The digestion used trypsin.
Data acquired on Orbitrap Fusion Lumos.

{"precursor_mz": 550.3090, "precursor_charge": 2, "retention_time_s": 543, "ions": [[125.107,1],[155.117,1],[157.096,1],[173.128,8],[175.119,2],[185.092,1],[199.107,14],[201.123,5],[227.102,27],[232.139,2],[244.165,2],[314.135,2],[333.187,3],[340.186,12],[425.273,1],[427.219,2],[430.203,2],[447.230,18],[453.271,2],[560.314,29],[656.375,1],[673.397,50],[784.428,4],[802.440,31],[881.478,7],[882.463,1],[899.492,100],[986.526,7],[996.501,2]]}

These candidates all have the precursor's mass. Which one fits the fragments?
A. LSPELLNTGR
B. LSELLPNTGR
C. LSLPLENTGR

A; LSPELLNTGR.

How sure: 99%
Peak assignments:
157.096 internal-SP-CO
173.128 a2
175.119 y1
185.092 internal-SP
199.107 internal-PE-CO
201.123 b2
227.102 internal-PE
232.139 y2
314.135 internal-SPE
333.187 y3
340.186 internal-PEL
427.219 b4
430.203 y4-NH3
447.230 y4
453.271 internal-PELL
560.314 y5
656.375 y6-NH3
673.397 y6
784.428 y7-H2O
802.440 y7
881.478 y8-H2O
882.463 y8-NH3
899.492 y8
986.526 y9